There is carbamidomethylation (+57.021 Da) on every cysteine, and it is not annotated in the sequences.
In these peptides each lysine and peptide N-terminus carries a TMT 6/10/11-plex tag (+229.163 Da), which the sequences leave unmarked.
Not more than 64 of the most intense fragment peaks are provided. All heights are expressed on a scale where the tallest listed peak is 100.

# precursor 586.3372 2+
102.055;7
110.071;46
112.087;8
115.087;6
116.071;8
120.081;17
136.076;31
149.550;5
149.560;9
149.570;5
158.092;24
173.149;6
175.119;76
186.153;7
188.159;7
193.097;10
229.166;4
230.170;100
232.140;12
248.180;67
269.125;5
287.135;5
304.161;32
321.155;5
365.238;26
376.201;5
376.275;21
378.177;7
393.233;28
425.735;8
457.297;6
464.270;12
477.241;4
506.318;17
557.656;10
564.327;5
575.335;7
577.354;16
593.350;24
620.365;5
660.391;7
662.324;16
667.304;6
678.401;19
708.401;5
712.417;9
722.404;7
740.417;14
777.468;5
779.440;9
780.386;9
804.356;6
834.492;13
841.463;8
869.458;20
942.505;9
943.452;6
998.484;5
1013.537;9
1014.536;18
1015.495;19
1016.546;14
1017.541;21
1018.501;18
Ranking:
* YALTVGYR: 0.99
PTMs: only the fixed ones; Calculated monoisotopic mass: 1170.6600 Da; Error: -0.1 ppm; Bond coverage: 7 of 7; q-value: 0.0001
Peak annotations:
m/z 112.087: imm. R-NH3
m/z 136.076: imm. Y
m/z 158.092: y1-NH3
m/z 175.119: y1
m/z 230.170: whole tag
m/z 321.155: y2-NH3
m/z 365.238: a1
m/z 378.177: y3-NH3
m/z 393.233: b1
m/z 464.270: b2
m/z 477.241: y4-NH3
m/z 577.354: b3
m/z 660.391: b4-H2O
m/z 678.401: b4
m/z 708.401: y6
m/z 777.468: b5
m/z 779.440: y7
m/z 834.492: b6
Another precursor seems to contribute: YISFEER/2 at m/z 586.81, with y2 304.161, b2 506.318, b3 593.350, y5 667.304, b4 740.417, y6 780.386, b5 869.458

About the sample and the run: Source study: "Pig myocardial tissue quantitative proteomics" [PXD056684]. Source organism: Sus scrofa domesticus. The sample: strain: Large White; material: myocardial tissue. Proteolysis: trypsin. MS/MS on Orbitrap Fusion, fragmentation by HCD.